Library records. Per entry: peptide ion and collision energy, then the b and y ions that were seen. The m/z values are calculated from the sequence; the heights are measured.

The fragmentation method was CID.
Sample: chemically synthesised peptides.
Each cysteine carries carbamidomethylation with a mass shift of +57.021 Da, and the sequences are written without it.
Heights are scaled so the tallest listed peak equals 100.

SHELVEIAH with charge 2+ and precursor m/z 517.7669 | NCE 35
BEGIN PEAKS
156.077 | 18.0 y1
225.098 | 65.0 b2
227.114 | 12.0 y2
340.198 | 10.0 y3
341.200 | 3.0 y6 2+
348.172 | 1.0 b6 2+
354.141 | 44.0 b3
404.714 | 3.0 b7 2+
440.232 | 3.0 b8 2+
467.225 | 25.0 b4
469.241 | 34.0 y4
474.251 | 38.0 y8 2+
566.293 | 20.0 b5
568.309 | 35.0 y5
681.393 | 51.0 y6
695.336 | 17.0 b6
808.420 | 17.0 b7
810.436 | 100.0 y7
879.457 | 47.0 b8
END PEAKS

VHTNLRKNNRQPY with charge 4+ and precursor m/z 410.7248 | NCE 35
BEGIN PEAKS
182.081 | 4.0 y1
237.135 | 14.0 b2
279.134 | 12.0 y2
338.182 | 1.0 b3
361.209 | 8.0 b6 2+
396.891 | 1.0 y9 3+
434.906 | 2.0 y10 3+
454.588 | 26.0 b11 3+
460.241 | 4.0 y7 2+
468.588 | 100.0 y11 3+
482.278 | 2.0 b8 2+
486.939 | 6.0 b12 3+
514.275 | 99.0 y12 3+
538.291 | 1.0 y8 2+
563.294 | 6.0 y4
594.833 | 2.0 y9 2+
651.855 | 2.0 y10 2+
702.379 | 3.0 y11 2+
END PEAKS

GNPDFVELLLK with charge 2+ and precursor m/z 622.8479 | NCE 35
BEGIN PEAKS
260.197 | 2.0 y2
373.281 | 1.0 y3
486.365 | 3.0 y4
488.789 | 1.0 y8 2+
531.220 | 2.0 b5
537.316 | 100.0 y9 2+
594.337 | 7.0 y10 2+
615.408 | 5.0 y5
714.476 | 7.0 y6
861.544 | 2.0 y7
872.415 | 1.0 b8
985.499 | 2.0 b9
1073.624 | 12.0 y9
1098.583 | 1.0 b10
END PEAKS

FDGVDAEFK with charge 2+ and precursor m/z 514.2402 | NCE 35
BEGIN PEAKS
263.103 | 33.0 b2
294.181 | 12.0 y2
320.124 | 7.0 b3
354.682 | 2.0 y6 2+
419.193 | 14.0 b4
423.224 | 3.0 y3
494.261 | 10.0 y4
534.219 | 5.0 b5
605.257 | 1.0 b6
609.288 | 68.0 y5
708.356 | 6.0 y6
734.299 | 7.0 b7
765.378 | 100.0 y7
880.405 | 12.0 y8
881.368 | 6.0 b8
END PEAKS

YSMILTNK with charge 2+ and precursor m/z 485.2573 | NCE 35
BEGIN PEAKS
147.113 | 2.0 y1
251.103 | 34.0 b2
261.156 | 12.0 y2
360.210 | 9.0 y6 2+
362.203 | 24.0 y3
382.143 | 12.0 b3
403.726 | 2.0 y7 2+
475.287 | 64.0 y4
495.227 | 9.0 b4
588.372 | 47.0 y5
608.311 | 11.0 b5
709.359 | 46.0 b6
719.412 | 100.0 y6
806.444 | 24.0 y7
823.402 | 7.0 b7
END PEAKS

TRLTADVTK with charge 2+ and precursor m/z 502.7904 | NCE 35
BEGIN PEAKS
147.113 | 4.0 y1
231.632 | 2.0 y4 2+
248.160 | 16.0 y2
258.156 | 4.0 b2
329.680 | 6.0 b6 2+
347.229 | 49.0 y3
371.240 | 2.0 b3
374.216 | 1.0 y7 2+
379.214 | 2.0 b7 2+
429.738 | 9.0 b8 2+
452.267 | 2.0 y8 2+
462.256 | 5.0 y4
472.288 | 5.0 b4
533.293 | 5.0 y5
543.325 | 4.0 b5
634.341 | 3.0 y6
658.352 | 100.0 b6
747.425 | 8.0 y7
757.420 | 45.0 b7
858.468 | 36.0 b8
END PEAKS

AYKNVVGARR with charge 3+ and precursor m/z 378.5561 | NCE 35
BEGIN PEAKS
175.119 | 3.0 y1
235.108 | 3.0 b2
279.677 | 2.0 y5 2+
329.211 | 4.0 y6 2+
331.220 | 1.0 y2
366.706 | 6.0 b7 2+
386.233 | 29.0 y7 2+
450.280 | 100.0 y8 2+
459.279 | 4.0 y4
531.812 | 13.0 y9 2+
558.347 | 1.0 y5
576.314 | 2.0 b5
END PEAKS

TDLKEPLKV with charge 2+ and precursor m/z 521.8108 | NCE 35
BEGIN PEAKS
217.082 | 15.0 b2
228.663 | 4.0 y4 2+
246.181 | 17.0 y2
330.166 | 5.0 b3
357.231 | 5.0 y6 2+
413.773 | 100.0 y7 2+
456.318 | 22.0 y4
458.261 | 5.0 b4
463.271 | 21.0 b8 2+
471.287 | 11.0 y8 2+
585.361 | 16.0 y5
587.304 | 15.0 b5
684.356 | 1.0 b6
713.456 | 15.0 y6
797.440 | 63.0 b7
826.540 | 17.0 y7
925.535 | 5.0 b8
END PEAKS

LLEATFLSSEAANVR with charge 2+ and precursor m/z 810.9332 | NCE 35
BEGIN PEAKS
274.187 | 11.1 y2
388.230 | 29.6 y3
459.267 | 44.4 y4
528.303 | 11.1 b5
530.305 | 51.9 y5
659.347 | 33.3 y6
675.371 | 25.9 b6
697.849 | 11.1 y13 2+
746.379 | 66.7 y7
754.391 | 3.7 y14 2+
788.455 | 51.9 b7
833.411 | 100.0 y8
875.487 | 22.2 b8
946.495 | 70.4 y9
962.519 | 7.4 b9
1091.562 | 14.8 b10
1093.564 | 40.7 y10
1162.599 | 22.2 b11
1194.611 | 18.5 y11
1233.636 | 25.9 b12
1265.648 | 11.1 y12
1347.679 | 18.5 b13
1446.747 | 25.9 b14
END PEAKS

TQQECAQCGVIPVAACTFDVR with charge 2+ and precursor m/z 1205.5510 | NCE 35
BEGIN PEAKS
637.330 | 1.0 y5
797.361 | 5.0 y6
846.341 | 2.0 b7
868.398 | 9.0 y7
939.435 | 19.0 y8
1006.372 | 3.0 b8
1026.969 | 1.0 y18 2+
1090.998 | 4.0 y19 2+
1135.556 | 100.0 y10
1162.462 | 16.0 b10
1248.641 | 22.0 y11
1275.546 | 43.0 b11
1347.709 | 1.0 y12
1404.730 | 6.0 y13
1471.667 | 9.0 b13
1542.704 | 5.0 b14
1564.761 | 5.0 y14
1613.741 | 3.0 b15
1692.820 | 2.0 y15
1773.772 | 2.0 b16
END PEAKS

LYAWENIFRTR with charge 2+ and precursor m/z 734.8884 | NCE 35
BEGIN PEAKS
276.167 | 28.8 y2
277.155 | 71.2 b2
348.192 | 41.1 b3
403.735 | 83.5 y6 2+
432.268 | 12.3 y3
468.257 | 4.1 y7 2+
534.271 | 17.8 b4
561.296 | 49.3 y8 2+
579.336 | 32.9 y4
596.815 | 100.0 y9 2+
647.833 | 5.5 b10 2+
663.314 | 23.3 b5
678.346 | 47.9 y10 2+
692.420 | 20.5 y5
777.357 | 11.0 b6
806.463 | 84.9 y6
890.441 | 13.7 b7
935.506 | 31.5 y7
1037.509 | 8.2 b8
1121.585 | 15.1 y8
1192.622 | 9.6 y9
1193.610 | 47.9 b9
1294.658 | 41.1 b10
END PEAKS